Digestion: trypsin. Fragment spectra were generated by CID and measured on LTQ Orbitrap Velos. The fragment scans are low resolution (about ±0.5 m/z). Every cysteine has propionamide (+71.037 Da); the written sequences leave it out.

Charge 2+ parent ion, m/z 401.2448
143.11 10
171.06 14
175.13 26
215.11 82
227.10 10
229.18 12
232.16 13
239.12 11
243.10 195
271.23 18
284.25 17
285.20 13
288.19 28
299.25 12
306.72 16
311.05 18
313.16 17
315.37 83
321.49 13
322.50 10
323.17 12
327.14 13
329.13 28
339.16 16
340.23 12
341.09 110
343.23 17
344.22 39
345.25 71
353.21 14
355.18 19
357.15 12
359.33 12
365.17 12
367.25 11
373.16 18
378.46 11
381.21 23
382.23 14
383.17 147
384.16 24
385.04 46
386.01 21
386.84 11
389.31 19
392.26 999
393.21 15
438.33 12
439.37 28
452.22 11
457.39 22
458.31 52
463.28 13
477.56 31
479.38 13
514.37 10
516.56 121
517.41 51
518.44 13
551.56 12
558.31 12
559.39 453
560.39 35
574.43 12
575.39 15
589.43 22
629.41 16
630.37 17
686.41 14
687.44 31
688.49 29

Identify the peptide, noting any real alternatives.
LETLGLR
Confidence in the match: near certain, 98%

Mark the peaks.
- p-H2O^2, 392.26
- y5, 559.39
- b2, 243.10
- a2, 215.11
- y3, 345.25
- y4, 458.31
- b3, 344.22
- y5 iso1, 560.39
- y2, 288.19
- b4-H2O, 439.37
- y1, 175.13
- b4, 457.39

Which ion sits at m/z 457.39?
For m/z 457.39, the assignment is b4: the first 4 residues (LETL), charge 1+.

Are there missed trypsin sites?
None present.

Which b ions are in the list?
b2, b3 and b4.